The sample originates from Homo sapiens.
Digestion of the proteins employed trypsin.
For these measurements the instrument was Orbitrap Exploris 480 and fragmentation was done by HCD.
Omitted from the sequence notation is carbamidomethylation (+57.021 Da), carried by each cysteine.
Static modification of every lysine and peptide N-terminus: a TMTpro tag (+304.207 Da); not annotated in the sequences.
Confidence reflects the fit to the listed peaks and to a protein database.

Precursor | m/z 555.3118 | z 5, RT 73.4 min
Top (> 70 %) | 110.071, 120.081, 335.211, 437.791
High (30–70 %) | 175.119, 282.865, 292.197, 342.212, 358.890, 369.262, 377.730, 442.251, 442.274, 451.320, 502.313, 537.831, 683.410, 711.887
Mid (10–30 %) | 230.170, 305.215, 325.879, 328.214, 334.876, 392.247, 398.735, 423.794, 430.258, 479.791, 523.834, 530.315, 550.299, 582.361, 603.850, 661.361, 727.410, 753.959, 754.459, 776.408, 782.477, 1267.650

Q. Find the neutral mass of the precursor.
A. 2771.523 Da, obtained as 5 × (m/z − 1.00728).

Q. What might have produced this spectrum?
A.
1) KHEAFETDFTVHKDR (firm)

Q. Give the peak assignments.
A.
110.071 → imm. H
120.081 → imm. F
175.119 → y1
292.197 → b2^3
305.215 → intact tag
335.211 → b3^3
358.890 → b4^3
369.262 → b1^2
430.258 → y4^2
437.791 → b2^2
479.791 → y5^2
502.313 → b3^2
530.315 → y6^2
537.831 → b4^2
603.850 → y7^2
661.361 → y8^2
711.887 → y9^2
776.408 → y10^2

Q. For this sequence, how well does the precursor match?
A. The deviation from the calculated m/z of 555.3108 is +1.8 ppm.

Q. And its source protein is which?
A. Spectrin alpha chain, non-erythrocytic 1 (SPTAN1, Q13813), residues 1911 to 1925.

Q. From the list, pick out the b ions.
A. b1, b2, b3 and b4.

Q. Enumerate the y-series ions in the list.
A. y1, y4, y5, y6, y7, y8, y9 and y10.